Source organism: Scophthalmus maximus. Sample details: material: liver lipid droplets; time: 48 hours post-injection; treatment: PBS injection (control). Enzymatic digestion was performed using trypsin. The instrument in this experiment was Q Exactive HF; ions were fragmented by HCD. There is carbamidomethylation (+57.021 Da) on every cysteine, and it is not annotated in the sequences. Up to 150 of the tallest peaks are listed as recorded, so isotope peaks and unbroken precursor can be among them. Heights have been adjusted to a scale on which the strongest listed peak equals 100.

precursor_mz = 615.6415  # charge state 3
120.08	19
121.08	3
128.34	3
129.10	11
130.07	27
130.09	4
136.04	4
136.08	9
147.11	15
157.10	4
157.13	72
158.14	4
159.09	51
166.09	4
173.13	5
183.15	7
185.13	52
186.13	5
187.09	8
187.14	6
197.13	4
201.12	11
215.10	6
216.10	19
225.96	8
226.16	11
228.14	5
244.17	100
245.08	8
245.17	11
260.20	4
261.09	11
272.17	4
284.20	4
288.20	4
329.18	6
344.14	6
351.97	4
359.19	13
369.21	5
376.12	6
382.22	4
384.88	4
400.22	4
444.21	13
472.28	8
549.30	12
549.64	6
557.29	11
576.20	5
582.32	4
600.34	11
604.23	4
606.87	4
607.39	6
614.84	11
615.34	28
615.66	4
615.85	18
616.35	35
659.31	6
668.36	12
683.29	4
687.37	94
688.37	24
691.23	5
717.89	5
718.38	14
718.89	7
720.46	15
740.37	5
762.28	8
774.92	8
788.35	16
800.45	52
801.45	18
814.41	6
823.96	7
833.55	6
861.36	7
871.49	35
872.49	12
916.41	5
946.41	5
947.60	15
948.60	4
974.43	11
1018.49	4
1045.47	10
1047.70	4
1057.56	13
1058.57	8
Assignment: ALVDEMEWAISQIDPK
Confidence in the match: 99%
Alternative assignments: n/a
Elemental formula: C82H129N19O27S; Calculated mass: 1843.9026 Da; Precursor mass error: +0.0 ppm; Bond coverage: 12 of 15; Measured neutral mass: 1843.903 Da; Residues the ladder does not order: A1-L2, D4-M6
Ion assignments: {"129.10": "y1-18", "130.09": "y1-17", "147.11": "y1", "157.13": "a2", "158.14": "a2 iso1", "159.09": "immonium W", "173.13": "internal IS-28", "185.13": "b2", "186.13": "b2 iso1", "201.12": "internal IS", "215.10": "internal VD", "216.10": "internal SQ", "226.16": "y2-18", "244.17": "y2", "245.08": "internal DE", "245.17": "y2 iso1", "261.09": "internal EM", "284.20": "b3", "329.18": "internal ISQ", "344.14": "internal VDE", "359.19": "y3", "376.12": "internal DEM", "444.21": "internal SQID", "472.28": "y4", "582.32": "y5-18", "600.34": "y5", "659.31": "b6", "687.37": "y6", "688.37": "y6 iso1", "788.35": "b7", "800.45": "y7", "801.45": "y7 iso1", "871.49": "y8", "872.49": "y8 iso1", "974.43": "b8", "1045.47": "b9", "1057.56": "y9", "1058.57": "y9 iso1"}